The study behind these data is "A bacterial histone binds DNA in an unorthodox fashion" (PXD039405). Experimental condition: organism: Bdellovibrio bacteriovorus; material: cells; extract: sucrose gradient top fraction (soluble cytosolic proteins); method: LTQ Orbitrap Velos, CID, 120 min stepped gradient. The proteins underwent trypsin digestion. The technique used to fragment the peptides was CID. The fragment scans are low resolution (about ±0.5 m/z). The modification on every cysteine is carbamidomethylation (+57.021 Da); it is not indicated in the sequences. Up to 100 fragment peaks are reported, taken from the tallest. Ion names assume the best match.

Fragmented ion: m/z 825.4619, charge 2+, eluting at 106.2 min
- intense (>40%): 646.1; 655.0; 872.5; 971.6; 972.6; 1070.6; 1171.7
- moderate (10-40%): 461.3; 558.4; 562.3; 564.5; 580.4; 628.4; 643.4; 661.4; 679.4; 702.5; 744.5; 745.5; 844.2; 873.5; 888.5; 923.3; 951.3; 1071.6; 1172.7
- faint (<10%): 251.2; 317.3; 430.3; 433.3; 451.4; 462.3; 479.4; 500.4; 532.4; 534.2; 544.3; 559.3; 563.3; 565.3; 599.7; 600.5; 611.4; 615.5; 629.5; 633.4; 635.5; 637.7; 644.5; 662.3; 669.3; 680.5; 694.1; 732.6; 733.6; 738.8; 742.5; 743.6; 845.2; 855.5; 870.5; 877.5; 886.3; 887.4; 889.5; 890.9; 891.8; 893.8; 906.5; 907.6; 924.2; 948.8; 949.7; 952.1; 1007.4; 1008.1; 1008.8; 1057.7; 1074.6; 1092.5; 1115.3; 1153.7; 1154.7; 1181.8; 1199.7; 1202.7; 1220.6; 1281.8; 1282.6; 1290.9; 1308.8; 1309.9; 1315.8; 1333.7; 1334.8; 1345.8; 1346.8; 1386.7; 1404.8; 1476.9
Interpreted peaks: 317.3 y3, 430.3 y4, 451.4 a4, 461.3 b4-H2O, 462.3 b4-H2O 13C, 479.4 b4, 558.4 y5, 559.3 y5 13C, 562.3 b5-H2O, 563.3 b5-H2O 13C, 580.4 b5, 646.1 y11-H2O^2+, 655.0 y11^2+, 661.4 b6-H2O, 662.3 b6-H2O 13C, 679.4 b6, 680.5 b6 13C, 702.5 y12-H2O^2+, 744.5 y6, 745.5 y6 13C, 855.5 y7-NH3, 872.5 y7, 873.5 y7 13C, 888.5 b8-H2O, 906.5 b8, 907.6 b8 13C, 971.6 y8, 972.6 y8 13C, 1070.6 y9, 1071.6 y9 13C, 1074.6 b9-H2O, 1092.5 b9, 1153.7 y10-H2O, 1154.7 y10-H2O 13C, 1171.7 y10, 1172.7 y10 13C, 1202.7 b10-H2O, 1308.8 y11, 1309.9 y11 13C, 1315.8 b11-H2O, 1333.7 b11, 1334.8 b11 13C, 1386.7 b12-H2O
Sequence: EVLHTVVQWQLAAR
Probability correct: 99%
PTMs: none | Calculated mass: 1648.9049 Da | Explained intensity: 70% | Bond coverage: 9 of 13 | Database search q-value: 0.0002 | Protein match: Large ribosomal subunit protein uL4 (rplD, P61061) | Protein's organism: Bdellovibrio bacteriovorus